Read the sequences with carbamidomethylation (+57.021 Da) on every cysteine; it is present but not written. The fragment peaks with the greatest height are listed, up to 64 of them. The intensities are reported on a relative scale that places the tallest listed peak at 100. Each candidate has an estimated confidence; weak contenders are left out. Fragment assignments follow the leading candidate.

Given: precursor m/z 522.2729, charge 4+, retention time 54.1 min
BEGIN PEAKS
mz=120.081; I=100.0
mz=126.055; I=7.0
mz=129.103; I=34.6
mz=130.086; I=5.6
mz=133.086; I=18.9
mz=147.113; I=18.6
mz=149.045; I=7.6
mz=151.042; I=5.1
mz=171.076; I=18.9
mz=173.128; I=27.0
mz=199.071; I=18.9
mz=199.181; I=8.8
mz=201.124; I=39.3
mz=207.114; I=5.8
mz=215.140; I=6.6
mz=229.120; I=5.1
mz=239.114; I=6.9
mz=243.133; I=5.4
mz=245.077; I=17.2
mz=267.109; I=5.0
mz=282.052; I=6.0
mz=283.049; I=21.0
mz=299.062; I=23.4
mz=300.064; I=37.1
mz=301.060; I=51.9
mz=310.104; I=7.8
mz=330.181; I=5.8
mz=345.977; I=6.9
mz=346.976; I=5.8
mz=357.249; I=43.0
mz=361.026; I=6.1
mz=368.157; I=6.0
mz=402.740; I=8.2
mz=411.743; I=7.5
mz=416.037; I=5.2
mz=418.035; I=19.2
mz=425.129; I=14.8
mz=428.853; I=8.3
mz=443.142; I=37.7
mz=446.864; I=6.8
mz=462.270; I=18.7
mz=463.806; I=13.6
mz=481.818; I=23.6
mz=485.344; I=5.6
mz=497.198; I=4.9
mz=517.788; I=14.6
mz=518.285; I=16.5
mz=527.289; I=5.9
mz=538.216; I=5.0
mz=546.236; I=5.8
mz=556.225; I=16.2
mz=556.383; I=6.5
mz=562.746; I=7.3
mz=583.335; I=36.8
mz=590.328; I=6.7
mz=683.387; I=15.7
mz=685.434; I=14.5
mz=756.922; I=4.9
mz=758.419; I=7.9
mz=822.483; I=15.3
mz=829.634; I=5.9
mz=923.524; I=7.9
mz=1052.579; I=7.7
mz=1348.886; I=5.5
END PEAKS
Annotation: y1 +K at 147.113, y3 +PL at 357.249, y4 +K at 485.344, y5 +A at 556.383, y6 +E at 685.434, y7 +H at 822.483, y7²⁺ at 411.743, y8 +T at 923.524, y8²⁺ at 462.270, y9 +E at 1052.579, y10²⁺ +I at 583.335, y12²⁺ +SL at 683.387, y13²⁺ +F at 756.922, y1-H2O at 129.103, y1-NH3 at 130.086, y7-H2O²⁺ at 402.740, y9-H2O²⁺ at 517.788, y9-NH3²⁺ at 518.285, b2-H2O at 199.071, b4-H2O at 443.142, b5-H2O at 556.225, int(SL-CO) at 173.128, int(SL) at 201.124, int(IE-CO) at 215.140, int(DL) at 229.120, int(TH) at 239.114, int(IE) at 243.133, int(ED) at 245.077, int(HE) at 267.109, int(ETH) at 368.157, int(ETHE) at 497.198, Imm-F at 120.081
Peptide: ESEDLFSLIETHEAKPLK
How sure: very high, 99%
Lower-ranked matches: -
PTMs: none
Chemical formula: C93H148N22O32
Theoretical neutral mass: 2085.0630 Da
Error: -0.2 ppm
Explained intensity: 60%
Source protein: Golgi reassembly-stacking protein 2 (GORASP2, Q9H8Y8)
Position in protein: 145-162
Taxon: Homo sapiens
Observed mass: 2085.062 Da

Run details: The sample originates from Homo sapiens. Tandem mass spectra were obtained by HCD.